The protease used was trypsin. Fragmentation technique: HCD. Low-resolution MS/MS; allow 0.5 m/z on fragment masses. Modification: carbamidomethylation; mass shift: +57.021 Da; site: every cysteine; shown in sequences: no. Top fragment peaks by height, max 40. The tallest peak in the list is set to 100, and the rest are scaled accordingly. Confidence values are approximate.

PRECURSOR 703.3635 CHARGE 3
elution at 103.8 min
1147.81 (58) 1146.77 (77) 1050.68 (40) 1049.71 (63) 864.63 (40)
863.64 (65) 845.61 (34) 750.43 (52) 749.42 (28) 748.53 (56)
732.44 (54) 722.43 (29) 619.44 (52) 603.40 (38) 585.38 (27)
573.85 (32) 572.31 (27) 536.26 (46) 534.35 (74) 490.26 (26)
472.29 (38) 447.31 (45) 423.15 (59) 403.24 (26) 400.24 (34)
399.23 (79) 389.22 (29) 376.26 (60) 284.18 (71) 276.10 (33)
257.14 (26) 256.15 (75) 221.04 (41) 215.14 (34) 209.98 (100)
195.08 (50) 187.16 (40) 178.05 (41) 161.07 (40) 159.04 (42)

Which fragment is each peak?
1146.77  y10
534.35  y5
863.64  y8
1049.71  y9
376.26  y3
1147.81  y10 isotope
748.53  y7
732.44  b6-H2O
750.43  b6
447.31  y4
159.04  imm(W)
187.16  a2
864.63  y8 isotope
1050.68  y9 isotope
603.40  b5
215.14  b2
573.85  y10 2+
722.43  b12-H2O 2+ or a6
749.42  y7 isotope
585.38  b5-H2O

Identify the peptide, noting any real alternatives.
ITLCDFIVPWDTLSATQK (99%)

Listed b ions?
b2, b5 and b6.

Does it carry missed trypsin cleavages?
Count: 0.

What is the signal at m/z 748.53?
Ion y7 is the peak at m/z 748.53: the last 7 residues (TLSATQK), charge 1+.

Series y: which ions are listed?
y3, y4, y5, y7, y8, y9 and y10.